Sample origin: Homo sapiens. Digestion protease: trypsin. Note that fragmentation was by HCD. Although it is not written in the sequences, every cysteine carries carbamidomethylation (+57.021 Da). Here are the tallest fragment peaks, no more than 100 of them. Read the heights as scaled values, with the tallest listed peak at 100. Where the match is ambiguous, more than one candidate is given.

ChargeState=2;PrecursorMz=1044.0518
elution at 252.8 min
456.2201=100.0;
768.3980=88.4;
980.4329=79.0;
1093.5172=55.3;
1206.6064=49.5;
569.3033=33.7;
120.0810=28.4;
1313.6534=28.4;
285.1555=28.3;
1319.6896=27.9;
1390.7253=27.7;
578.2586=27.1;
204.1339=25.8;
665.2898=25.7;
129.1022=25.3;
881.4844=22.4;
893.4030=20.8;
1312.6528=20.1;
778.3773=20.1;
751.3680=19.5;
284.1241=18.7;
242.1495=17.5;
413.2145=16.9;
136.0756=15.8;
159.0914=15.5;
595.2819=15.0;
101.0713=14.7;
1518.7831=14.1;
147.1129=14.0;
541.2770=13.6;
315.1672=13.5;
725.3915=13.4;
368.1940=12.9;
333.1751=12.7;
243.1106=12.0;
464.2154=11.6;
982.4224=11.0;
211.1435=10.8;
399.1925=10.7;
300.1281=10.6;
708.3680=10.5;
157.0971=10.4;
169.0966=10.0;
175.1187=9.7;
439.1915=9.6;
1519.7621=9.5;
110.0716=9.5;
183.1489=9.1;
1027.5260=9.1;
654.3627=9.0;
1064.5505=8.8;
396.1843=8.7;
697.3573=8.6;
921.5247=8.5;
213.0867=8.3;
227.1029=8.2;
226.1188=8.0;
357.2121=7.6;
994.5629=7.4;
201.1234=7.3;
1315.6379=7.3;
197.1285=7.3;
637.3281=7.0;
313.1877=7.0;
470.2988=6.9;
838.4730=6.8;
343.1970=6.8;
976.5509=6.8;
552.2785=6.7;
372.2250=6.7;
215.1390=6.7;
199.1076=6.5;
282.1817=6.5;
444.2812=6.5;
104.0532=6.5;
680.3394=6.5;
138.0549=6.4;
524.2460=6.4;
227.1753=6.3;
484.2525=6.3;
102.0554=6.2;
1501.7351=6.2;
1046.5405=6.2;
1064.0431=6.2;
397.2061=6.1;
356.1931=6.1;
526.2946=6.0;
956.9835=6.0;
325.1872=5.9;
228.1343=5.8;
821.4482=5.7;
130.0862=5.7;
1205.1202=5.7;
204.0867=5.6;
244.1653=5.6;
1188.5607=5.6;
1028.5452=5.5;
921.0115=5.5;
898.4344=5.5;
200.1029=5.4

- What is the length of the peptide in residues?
  Its length is 19 residues.

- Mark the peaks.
  147.1129 [y1 +K]; 204.1339 [y2 +G]; 333.1751 [y3 +E]; 464.2154 [y4 +M]; 578.2586 [y5 +N]; 665.2898 [y6 +S]; 778.3773 [y7 +L]; 893.4030 [y8 +D]; 980.4329 [y9 +S]; 1093.5172 [y10 +I]; 1206.6064 [y11 +L]; 1319.6896 [y12 +L]; 1390.7253 [y13 +A]; 1518.7831 [y14 +Q]; 157.0971 [b1 +[Carbamyl]-L]; 285.1555 [b2 +Q]; 399.1925 [b3 +N]; 456.2201 [b4 +G]; 569.3033 [b5 +L]; 697.3573 [b6 +Q]; 768.3980 [b7 +A]; 881.4844 [b8 +L]; 994.5629 [b9 +L]; 130.0862 [y1-NH3]; 315.1672 [y3-H2O]; 956.9835 [y18-H2O 2+]; 439.1915 [b4-NH3]; 552.2785 [b5-NH3]; 680.3394 [b6-NH3]; 751.3680 [b7-NH3]; 976.5509 [b9-H2O]; 129.1022 [a1]; 200.1029 [internal QA]; 201.1234 [internal IS]; 227.1753 [internal LL]; 242.1495 [internal LQ]; 243.1106 [internal QN]; 300.1281 [internal QNG]; 313.1877 [internal LQA]; 413.2145 [internal QNGL]; 101.0713 [imm. Q]; 102.0554 [imm. E]; 104.0532 [imm. M]

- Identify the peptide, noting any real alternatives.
  - [Carbamyl]-LQNGLQALLISDLSNMEGK (confidence 0.99)